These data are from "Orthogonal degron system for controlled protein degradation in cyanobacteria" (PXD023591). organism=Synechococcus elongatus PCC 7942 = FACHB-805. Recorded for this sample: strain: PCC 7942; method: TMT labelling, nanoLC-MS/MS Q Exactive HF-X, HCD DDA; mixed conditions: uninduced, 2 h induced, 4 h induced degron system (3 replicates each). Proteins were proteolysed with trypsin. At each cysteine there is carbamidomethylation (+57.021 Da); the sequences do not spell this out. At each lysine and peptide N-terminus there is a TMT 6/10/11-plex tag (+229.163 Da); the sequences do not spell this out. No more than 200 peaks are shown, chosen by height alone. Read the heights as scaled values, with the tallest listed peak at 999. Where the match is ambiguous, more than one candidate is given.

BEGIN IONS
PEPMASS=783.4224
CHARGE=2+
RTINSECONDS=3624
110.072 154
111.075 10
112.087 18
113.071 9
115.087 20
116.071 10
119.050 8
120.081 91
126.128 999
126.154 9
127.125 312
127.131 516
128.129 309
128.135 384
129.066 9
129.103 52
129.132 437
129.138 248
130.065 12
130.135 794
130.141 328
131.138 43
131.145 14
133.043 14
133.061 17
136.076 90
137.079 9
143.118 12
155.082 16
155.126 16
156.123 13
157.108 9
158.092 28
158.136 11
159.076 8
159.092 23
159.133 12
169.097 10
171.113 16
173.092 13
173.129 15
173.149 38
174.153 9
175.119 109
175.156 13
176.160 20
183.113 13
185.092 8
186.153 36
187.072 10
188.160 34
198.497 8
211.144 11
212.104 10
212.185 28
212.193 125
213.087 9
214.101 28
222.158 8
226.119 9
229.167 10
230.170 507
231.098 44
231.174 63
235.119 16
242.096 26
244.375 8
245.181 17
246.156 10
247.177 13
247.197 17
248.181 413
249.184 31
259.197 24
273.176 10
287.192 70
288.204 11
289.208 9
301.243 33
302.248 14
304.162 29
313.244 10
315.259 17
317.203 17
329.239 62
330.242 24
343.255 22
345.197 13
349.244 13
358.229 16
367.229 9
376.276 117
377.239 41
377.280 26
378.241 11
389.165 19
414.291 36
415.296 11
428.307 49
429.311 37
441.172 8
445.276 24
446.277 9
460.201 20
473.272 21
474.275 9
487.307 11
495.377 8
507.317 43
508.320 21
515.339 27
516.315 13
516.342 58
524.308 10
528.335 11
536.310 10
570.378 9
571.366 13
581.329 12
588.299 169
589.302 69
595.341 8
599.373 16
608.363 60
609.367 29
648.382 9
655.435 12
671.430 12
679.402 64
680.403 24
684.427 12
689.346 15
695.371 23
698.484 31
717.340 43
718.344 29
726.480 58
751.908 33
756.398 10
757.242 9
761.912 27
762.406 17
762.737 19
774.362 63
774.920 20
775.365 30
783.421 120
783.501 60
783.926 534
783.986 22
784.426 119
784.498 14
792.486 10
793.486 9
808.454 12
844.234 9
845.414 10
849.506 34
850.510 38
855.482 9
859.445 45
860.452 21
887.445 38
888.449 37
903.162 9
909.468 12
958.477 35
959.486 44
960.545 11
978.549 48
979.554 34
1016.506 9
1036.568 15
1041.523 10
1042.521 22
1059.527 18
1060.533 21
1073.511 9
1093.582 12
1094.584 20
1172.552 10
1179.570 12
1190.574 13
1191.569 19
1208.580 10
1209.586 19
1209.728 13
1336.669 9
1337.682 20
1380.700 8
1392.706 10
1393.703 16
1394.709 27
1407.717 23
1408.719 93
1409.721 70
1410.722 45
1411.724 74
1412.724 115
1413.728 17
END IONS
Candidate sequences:
1) GWDEGIATMK - 99%
Modified residues: only the fixed ones | Molecular formula: C64[13C]8H114N14[15N]2O20S | Theoretical neutral mass: 1564.8325 Da | Precursor mass error: -1.4 ppm | Share of listed intensity explained: 59% | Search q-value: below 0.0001 | Protein match: Peptidyl-prolyl cis-trans isomerase (Synpcc7942_2354, Q31KN5) | Location: 124-133 | Taxon: Synechococcus elongatus
Assignments: reporter (126.13); reporter (127.13); reporter (127.13); reporter (128.13); reporter (128.14); reporter (129.13); reporter (129.14); reporter (130.14); reporter (130.14); reporter (131.14); reporter (131.15); imm W (159.09); tag ion (230.17); tag ion M+1 (231.17); a1 (259.20); b1 (287.19); y1 (376.28); y1 M+1 (377.28); a2 (445.28); a2 M+1 (446.28); b2 (473.27); b2 M+1 (474.28); y2 (507.32); y2 M+1 (508.32); b3 (588.30); b3 M+1 (589.30); y3 (608.36); y3 M+1 (609.37); y4 (679.40); y4 M+1 (680.40); a4 (689.35); b4 (717.34); b4 M+1 (718.34); b5 (774.36); b5 M+1 (775.37); parent^2 (783.42); y5 (792.49); y5 M+1 (793.49); y6 (849.51); a6 (859.45); a6 M+1 (860.45); b6 (887.45); b6 M+1 (888.45); b7 (958.48); y7-H2O (960.55); y7 (978.55); y7 M+1 (979.55); b8-H2O (1041.52); b8 (1059.53); b8 M+1 (1060.53); y8 (1093.58); b9-H2O (1172.55); b9 (1190.57)